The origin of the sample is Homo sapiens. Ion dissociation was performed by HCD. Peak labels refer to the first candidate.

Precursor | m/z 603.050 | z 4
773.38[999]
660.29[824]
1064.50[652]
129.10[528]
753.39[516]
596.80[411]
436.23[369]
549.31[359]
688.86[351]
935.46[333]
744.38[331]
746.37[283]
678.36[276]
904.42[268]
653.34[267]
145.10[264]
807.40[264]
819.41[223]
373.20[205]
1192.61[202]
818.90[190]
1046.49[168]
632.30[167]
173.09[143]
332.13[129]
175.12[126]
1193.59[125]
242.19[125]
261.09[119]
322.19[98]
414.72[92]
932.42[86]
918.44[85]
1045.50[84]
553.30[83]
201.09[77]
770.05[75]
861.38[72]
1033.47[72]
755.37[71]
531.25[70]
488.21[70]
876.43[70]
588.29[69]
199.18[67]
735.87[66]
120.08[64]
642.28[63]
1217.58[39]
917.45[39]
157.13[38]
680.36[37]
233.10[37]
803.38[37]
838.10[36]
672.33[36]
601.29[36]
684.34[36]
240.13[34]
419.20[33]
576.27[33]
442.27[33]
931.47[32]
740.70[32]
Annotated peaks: b7 at 773.38; b6 at 660.29; y8 at 1064.50; y12(2+) at 753.39; y9(2+) at 596.80; y3 at 436.23; y4 at 549.31; y11(2+) at 688.86; y7 at 935.46; y12-18(2+) at 744.38; y18(3+) at 746.37; y5 at 678.36; b8 at 904.42; y10(2+) at 653.34; a2 at 145.10; y6 at 807.40; y13(2+) M+1 at 819.41; y13(2+) at 818.90; y8-18 at 1046.49; a6 at 632.30; b2 at 173.09; internal MEA at 332.13; y1 at 175.12; internal LK at 242.19; internal ME at 261.09; y2 at 322.19; internal EA at 201.09; y19(3+) at 770.05; b9 at 1033.47; b7-18 at 755.37; b5 at 531.25; internal SRDE at 488.21; a8 at 876.43; y9-17(2+) at 588.29; imm(F) at 120.08; b6-18 at 642.28; b11 at 1217.58; y7-18 at 917.45; internal ME-28 at 233.10; y3-17 at 419.20; internal EALK at 442.27
Rank 1: TASRDELMEALKEQEEINFR
How sure: 0.99
Alternative assignments: none found
Modifications: none; Elemental formula: C101H165N29O37S; Share of listed intensity explained: 81%; Bond coverage: 17 of 19; Taxon: Homo sapiens; Precursor neutral mass: 2408.171 Da; Order not shown by the fragments: S3-D5